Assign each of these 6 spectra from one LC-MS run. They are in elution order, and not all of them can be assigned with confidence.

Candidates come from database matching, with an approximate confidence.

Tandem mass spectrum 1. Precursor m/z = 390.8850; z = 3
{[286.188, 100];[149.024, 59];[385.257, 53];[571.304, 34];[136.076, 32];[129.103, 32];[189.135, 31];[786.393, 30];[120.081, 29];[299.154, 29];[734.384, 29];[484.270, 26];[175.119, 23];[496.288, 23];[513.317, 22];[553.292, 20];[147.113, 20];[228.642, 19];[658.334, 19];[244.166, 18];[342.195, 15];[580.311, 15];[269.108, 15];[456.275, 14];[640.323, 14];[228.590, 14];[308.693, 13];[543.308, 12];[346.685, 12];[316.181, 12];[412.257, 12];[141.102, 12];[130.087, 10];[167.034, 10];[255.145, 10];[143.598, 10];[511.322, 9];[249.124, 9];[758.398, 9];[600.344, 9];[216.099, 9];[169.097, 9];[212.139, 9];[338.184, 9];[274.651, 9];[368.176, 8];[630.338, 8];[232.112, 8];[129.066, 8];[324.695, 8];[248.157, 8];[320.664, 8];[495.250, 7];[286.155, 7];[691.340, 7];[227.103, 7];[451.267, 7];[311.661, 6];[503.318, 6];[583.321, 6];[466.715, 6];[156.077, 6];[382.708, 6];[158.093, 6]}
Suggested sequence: no confident match

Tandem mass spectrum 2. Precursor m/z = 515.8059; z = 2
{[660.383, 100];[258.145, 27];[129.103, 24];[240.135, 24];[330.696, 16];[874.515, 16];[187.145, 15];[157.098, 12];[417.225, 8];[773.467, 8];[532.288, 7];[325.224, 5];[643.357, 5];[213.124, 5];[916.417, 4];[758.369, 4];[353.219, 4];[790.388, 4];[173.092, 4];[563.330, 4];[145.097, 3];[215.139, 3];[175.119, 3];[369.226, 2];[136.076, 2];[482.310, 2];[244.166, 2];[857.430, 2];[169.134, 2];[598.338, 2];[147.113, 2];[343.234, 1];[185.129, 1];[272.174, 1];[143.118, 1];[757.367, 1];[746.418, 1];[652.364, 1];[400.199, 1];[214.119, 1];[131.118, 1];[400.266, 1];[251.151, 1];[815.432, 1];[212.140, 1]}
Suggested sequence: not identified

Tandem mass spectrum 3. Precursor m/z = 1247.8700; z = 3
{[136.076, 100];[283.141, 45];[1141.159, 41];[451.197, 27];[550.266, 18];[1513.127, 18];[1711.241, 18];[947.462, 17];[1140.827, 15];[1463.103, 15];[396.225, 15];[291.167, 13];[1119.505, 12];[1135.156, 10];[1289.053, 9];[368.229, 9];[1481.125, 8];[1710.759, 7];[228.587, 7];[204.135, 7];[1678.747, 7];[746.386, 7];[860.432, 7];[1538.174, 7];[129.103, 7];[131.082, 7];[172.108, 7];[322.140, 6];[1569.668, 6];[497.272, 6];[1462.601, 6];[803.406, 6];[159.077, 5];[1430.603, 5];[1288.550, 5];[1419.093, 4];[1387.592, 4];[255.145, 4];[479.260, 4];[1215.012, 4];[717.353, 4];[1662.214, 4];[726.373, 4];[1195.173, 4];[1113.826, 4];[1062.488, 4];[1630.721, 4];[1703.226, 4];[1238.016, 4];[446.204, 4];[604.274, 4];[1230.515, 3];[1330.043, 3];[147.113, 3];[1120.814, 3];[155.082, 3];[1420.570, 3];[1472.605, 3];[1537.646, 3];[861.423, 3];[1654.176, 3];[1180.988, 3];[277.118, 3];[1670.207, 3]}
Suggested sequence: unassigned

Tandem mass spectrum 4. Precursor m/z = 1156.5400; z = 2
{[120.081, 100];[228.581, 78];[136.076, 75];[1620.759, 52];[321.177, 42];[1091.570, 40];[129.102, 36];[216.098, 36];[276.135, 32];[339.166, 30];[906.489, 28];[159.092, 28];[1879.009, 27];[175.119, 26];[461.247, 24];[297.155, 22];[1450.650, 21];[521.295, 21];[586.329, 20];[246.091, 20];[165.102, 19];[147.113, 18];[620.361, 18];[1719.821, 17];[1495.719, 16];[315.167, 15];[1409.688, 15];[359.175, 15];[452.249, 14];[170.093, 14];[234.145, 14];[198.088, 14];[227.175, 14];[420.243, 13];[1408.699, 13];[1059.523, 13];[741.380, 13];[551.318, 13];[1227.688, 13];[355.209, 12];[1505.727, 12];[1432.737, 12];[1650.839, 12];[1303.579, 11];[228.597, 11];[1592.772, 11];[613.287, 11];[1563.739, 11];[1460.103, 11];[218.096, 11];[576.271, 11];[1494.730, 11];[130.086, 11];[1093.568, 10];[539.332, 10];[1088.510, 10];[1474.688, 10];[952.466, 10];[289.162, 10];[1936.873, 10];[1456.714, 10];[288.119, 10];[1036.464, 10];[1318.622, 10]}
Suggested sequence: unknown

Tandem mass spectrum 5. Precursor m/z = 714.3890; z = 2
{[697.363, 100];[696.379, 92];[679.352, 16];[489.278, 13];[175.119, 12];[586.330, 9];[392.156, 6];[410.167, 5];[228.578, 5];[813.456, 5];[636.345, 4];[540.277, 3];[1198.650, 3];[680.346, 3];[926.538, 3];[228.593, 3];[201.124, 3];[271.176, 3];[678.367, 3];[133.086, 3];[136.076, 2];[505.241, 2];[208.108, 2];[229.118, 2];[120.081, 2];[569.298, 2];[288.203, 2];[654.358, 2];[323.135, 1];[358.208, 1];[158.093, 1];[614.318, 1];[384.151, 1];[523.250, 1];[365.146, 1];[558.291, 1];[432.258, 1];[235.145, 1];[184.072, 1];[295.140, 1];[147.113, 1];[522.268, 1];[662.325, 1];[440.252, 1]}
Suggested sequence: unidentified

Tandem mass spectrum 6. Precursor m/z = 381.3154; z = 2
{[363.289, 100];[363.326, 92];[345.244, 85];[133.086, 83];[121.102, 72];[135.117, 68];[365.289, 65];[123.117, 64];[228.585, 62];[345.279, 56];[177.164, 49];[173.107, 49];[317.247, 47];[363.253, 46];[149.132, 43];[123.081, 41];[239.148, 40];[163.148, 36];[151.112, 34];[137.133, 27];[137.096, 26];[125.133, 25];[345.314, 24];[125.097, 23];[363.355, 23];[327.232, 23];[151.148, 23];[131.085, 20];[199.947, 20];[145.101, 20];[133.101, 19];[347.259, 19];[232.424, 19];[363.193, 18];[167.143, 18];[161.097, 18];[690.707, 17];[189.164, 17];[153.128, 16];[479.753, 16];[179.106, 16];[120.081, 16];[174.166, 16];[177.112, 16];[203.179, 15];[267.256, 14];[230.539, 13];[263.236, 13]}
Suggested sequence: no reliable match

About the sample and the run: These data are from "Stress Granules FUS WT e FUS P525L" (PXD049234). The sample comes from Homo sapiens. Recorded for this sample: material: stress granule immunoprecipitate; genotype: FUS P525L; treatment: anti-GFP pull-down (GFP-G3BP1); stress: sodium arsenite 0.5 mM. enzyme=trypsin. Tandem mass spectra were obtained on Orbitrap Exploris 480 by means of HCD fragmentation.